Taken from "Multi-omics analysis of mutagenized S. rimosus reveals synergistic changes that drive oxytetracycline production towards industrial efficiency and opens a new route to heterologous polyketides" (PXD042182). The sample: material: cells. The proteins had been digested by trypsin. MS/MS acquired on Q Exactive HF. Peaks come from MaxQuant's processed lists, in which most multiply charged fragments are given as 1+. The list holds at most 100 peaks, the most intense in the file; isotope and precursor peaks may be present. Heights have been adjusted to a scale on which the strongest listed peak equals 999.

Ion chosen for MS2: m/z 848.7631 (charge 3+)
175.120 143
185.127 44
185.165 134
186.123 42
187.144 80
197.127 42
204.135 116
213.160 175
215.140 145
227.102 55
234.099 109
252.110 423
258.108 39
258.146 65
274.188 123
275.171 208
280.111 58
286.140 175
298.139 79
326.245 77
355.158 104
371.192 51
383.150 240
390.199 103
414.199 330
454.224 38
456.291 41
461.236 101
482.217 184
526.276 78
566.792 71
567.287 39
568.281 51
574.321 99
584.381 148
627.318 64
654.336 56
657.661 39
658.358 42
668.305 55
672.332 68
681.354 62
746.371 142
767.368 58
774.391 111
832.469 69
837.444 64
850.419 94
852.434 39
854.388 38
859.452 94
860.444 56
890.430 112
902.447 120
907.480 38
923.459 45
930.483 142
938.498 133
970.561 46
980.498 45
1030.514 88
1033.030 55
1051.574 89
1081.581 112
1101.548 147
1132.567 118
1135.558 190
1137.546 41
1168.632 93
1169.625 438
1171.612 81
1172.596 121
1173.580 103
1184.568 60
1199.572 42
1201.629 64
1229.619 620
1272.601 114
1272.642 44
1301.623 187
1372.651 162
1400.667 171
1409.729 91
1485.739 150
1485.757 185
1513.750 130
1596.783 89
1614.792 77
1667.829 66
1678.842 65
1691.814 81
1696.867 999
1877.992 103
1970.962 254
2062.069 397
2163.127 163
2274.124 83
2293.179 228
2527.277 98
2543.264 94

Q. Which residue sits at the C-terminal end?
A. Lysine, K.

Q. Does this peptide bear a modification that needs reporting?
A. None.

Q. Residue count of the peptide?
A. 25 residues long.

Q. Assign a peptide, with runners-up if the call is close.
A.
1. GGHMVWVRPDHAGLTALGDLADAGK	firm

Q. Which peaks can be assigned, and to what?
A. y2-H2O = 186.123; y2 = 204.135; b3-H2O = 234.099; b3 = 252.110; int ADA = 258.108; y3-NH3 = 258.146; y3 = 275.171; int LGD = 286.140; a4 = 355.158; int LADA = 371.192; b4 = 383.150; y4 = 390.199; a5 = 454.224; y5 = 461.236; b5 = 482.217; b10++ = 568.281; y6 = 574.321; b6 = 668.305; b12++ = 672.332; y8 = 746.371; b7 = 767.368; y9 = 859.452; b8 = 923.459; y10 = 930.483; y21++ = 1081.581; b10 = 1135.558; b24++ = 1199.572; y13 = 1201.629; b11 = 1272.601; prec++ = 1272.642; b13 = 1400.667; y15 = 1409.729; a14 = 1485.757; b14 = 1513.750; b15-H2O = 1596.783; b15 = 1614.792; b16-H2O = 1667.829; b19 = 1970.962; y22 = 2293.179